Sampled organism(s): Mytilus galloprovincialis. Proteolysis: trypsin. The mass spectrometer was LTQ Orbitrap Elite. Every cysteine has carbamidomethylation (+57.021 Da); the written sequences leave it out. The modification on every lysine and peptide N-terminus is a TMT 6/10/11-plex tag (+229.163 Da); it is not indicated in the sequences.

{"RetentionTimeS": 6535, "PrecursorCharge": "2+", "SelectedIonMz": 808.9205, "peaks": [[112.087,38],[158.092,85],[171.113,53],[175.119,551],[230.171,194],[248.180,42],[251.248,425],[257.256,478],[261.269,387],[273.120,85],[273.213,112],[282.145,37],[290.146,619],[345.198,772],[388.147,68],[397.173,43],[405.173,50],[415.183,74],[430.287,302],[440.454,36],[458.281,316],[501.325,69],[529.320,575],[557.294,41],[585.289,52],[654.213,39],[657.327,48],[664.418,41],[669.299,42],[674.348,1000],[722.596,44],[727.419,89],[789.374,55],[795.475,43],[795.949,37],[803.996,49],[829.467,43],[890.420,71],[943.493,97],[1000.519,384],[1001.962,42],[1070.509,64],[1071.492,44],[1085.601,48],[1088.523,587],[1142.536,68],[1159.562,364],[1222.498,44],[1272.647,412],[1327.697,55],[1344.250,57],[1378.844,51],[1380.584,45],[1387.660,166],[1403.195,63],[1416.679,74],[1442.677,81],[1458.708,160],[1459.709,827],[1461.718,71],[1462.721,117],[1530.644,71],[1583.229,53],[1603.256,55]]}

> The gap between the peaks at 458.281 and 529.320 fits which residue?
Gap of 71.039 observed, consistent with residue mass 71.037 for alanine (A).

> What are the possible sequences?
DIAPTTDGIVDDR
Chance of being right: 0.99

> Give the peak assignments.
{"imm R-NH3": 112.087, "y1-NH3+": 158.092, "internal-GI": 171.113, "y1+": 175.119, "tag ion": 230.171, "y2-NH3+": 273.120, "y2+": 290.146, "b1+": 345.198, "y3-NH3+": 388.147, "y3+": 405.173, "internal-PTTD": 415.183, "a2+": 430.287, "b2+": 458.281, "a3+": 501.325, "b3+": 529.320, "internal-PTTDGI": 585.289, "y6-NH3+": 657.327, "y6+": 674.348, "b5+": 727.419, "y7+": 789.374, "y8+": 890.420, "b7+": 943.493, "b8+": 1000.519, "y10-H2O+": 1070.509, "y10-NH3+": 1071.492, "y10+": 1088.523, "y11-NH3+": 1142.536, "y11+": 1159.562, "y12+": 1272.647, "b11+": 1327.697}

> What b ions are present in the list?
b1, b2, b3, b5, b7, b8 and b11.

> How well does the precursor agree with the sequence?
theoretical_mz=808.9201; error=+0.5 ppm.

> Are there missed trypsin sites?
There are none.

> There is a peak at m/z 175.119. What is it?
m/z 175.119, ion y1+, the last residue (R), charge 1+.